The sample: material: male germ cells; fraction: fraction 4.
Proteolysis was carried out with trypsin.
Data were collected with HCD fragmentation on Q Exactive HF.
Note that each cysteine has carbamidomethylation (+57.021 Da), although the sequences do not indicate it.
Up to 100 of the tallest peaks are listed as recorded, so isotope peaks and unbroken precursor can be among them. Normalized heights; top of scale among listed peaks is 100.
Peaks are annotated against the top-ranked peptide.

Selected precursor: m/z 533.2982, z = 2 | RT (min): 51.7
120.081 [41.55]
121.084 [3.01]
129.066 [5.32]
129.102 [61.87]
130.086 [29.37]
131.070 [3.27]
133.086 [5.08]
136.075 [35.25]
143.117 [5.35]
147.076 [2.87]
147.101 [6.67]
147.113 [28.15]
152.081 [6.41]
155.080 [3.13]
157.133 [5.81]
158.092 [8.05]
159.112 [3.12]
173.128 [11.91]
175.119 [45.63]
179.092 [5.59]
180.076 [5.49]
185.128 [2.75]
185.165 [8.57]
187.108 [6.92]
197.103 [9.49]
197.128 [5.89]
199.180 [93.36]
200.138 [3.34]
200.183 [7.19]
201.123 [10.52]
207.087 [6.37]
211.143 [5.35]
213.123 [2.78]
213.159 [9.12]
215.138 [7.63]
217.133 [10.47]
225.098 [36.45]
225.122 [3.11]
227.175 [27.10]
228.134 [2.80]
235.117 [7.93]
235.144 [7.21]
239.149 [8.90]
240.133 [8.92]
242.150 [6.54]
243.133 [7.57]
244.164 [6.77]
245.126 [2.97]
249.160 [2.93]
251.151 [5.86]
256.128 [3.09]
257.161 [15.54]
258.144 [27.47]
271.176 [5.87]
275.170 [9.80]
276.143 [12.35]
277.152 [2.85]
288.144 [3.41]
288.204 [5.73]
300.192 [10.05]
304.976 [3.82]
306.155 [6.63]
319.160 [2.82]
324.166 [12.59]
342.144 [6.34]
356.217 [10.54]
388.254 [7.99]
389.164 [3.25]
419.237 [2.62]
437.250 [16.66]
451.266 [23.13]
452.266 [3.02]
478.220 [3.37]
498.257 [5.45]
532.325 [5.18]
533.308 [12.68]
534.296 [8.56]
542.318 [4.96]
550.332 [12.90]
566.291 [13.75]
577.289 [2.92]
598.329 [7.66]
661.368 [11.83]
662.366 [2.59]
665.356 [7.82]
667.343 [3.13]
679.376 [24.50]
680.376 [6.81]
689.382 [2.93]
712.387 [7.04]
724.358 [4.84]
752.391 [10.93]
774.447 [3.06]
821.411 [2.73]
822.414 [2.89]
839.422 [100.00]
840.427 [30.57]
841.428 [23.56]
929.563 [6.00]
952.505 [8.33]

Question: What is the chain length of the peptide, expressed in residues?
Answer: Number of residues: 9.

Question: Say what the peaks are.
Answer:
mz,ion
136.075,imm(Y)
158.092,y1-NH3
175.119,y1
199.180,a2
200.183,a2 isotope
227.175,b2
271.176,y2-NH3
288.204,y2
389.164,SSVD internal
451.266,y3
452.266,y3 isotope
566.291,y4
665.356,y5
752.391,y6
821.411,y7-H2O
822.414,y7-H2O isotope
839.422,y7
840.427,y7 isotope
841.428,y7 2nd isotope
952.505,y8

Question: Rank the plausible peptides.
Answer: LISSVDYLR (prob. 0.99)

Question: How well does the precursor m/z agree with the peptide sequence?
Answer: Taking 533.3006 as the calculated m/z, the error equals -4.5 ppm.

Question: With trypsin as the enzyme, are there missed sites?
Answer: No, none.

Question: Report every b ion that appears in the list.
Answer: b2.

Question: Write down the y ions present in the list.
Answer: y1, y2, y3, y4, y5, y6, y7 and y8.